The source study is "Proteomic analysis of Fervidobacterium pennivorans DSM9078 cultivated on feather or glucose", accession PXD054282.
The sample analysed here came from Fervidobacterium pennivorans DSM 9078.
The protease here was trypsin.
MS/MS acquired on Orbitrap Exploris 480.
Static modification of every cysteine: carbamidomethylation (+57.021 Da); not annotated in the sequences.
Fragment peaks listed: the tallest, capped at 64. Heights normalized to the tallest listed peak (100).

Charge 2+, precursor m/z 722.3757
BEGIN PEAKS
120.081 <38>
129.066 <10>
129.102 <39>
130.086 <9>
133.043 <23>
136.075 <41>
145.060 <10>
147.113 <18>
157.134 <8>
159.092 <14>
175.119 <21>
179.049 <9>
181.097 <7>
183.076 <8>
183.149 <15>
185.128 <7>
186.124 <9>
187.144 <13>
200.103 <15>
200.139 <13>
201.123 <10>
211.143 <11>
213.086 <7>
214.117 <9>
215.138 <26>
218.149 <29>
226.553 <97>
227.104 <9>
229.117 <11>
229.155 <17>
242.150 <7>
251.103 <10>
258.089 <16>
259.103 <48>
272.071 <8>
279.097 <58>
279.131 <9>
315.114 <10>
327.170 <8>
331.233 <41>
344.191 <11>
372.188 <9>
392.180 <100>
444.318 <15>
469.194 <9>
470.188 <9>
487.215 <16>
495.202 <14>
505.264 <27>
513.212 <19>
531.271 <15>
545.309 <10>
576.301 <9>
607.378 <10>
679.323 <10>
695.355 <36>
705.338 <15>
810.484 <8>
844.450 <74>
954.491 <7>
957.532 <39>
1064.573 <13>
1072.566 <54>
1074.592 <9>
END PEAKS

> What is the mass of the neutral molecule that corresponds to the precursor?
The m/z less the proton mass (1.00728), all multiplied by 2, is 1442.737 Da.

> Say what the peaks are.
545.309 y4+ | 844.450 y7+ +GEL | 957.532 y8+ +I | 1072.566 y9+ +D | 145.060 b2+ +SG | 259.103 b3+ +N | 372.188 b4+ +I | 487.215 b5+ +D | 470.188 b5-NH3+ | 344.191 a4+

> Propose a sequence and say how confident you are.
SGNIDIGELQRLE [99%]

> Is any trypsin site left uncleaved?
Total missed: 1 (after R11).

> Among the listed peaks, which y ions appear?
y4, y7, y8 and y9.

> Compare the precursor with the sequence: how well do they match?
Theory gives m/z 722.3755; the error is then +0.2 ppm.

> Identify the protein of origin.
Glycoside hydrolase (Ferpe_1204, H9UCP9), residues 498 to 510.